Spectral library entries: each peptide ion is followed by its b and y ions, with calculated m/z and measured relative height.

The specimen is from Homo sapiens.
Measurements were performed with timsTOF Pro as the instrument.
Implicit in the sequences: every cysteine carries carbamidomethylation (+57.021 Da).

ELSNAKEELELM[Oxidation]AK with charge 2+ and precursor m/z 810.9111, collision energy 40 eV
478.2694	100	y4
515.2460	53	b5
607.3120	45	y5
643.3409	48	b6
720.3961	67	y6
901.4261	99	b8
1014.5102	50	b9
1106.5762	99	y9
1143.5529	53	b10

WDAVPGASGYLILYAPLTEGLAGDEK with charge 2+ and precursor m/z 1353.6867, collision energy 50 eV
373.1506	85	b3
448.2038	100	y4
472.2191	39	b4
519.2409	64	y5
697.3304	76	b7
784.3624	74	b8
1004.4472	68	b10
1032.5208	96	y10
1117.5312	79	b11
1129.5735	63	y11
1200.6107	58	y12
1230.6154	26	b12
1363.6740	46	y13
1506.7627	55	b14
1577.7998	56	b15

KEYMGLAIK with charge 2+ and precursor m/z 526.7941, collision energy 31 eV
331.2340	84	y3
421.2082	45	b3
501.3395	76	y5
609.2701	65	b5
632.3800	100	y6
722.3542	64	b6
793.3913	70	b7
795.4433	72	y7
906.4753	46	b8
924.4859	99	y8

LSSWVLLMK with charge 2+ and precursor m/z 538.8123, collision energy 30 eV
278.1533	34	y2
288.1554	14	b3
391.2374	38	y3
474.2347	15	b4
504.3214	75	y4
573.3031	23	b5
603.3898	59	y5
686.3872	21	b6
789.4691	37	y6
876.5012	100	y7
963.5332	48	y8

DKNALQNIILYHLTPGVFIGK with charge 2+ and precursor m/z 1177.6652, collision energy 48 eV
358.1721	28	b3
670.3519	54	b6
717.4294	48	y7
784.3948	43	b7
897.4789	23	b8
1010.5629	42	b9
1344.7675	100	y12

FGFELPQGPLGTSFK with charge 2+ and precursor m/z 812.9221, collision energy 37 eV
352.1656	53	b3
481.2082	47	b4
594.2922	59	b5
691.3450	62	b6
749.4192	60	y7
806.4407	45	y8
876.4250	6	b8
934.4993	34	y9
1031.5520	100	y10
1144.6361	44	y11
1478.7314	20	b14

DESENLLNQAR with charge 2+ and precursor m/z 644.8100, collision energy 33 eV
245.0768	34	b2
246.1561	87	y2
461.1514	40	b4
488.2576	100	y4
575.1943	52	b5
601.3416	84	y5
688.2784	31	b6
714.4257	4	y6
828.4686	57	y7
915.4054	23	b8
957.5112	40	y8
1044.5432	57	y9

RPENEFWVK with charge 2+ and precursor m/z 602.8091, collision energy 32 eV
579.3289	41	y4
626.2892	14	b5
773.3577	100	b6
959.4370	23	b7
1048.5098	75	y8
1058.5054	63	b8

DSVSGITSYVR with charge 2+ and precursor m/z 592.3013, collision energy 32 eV
389.1667	53	b4
524.2827	46	y4
559.2722	46	b6
625.3304	100	y5
738.4145	33	y6
747.3519	36	b8
795.4359	51	y7
882.4680	55	y8
981.5364	49	y9

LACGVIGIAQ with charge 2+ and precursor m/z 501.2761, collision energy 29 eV
331.1976	58	y3
345.1591	34	b3
388.2191	49	y4
402.1806	57	b4
501.2490	100	b5
501.3031	61	y5
600.3715	39	y6
671.3545	64	b7
784.4386	53	b8
855.4757	40	b9

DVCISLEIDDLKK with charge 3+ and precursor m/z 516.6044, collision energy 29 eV
375.1333	93	b3
587.3399	100	y10 2+
618.3457	86	y5
731.4298	19	y6
860.4724	35	y7
1060.5885	7	y9
1173.6725	32	y10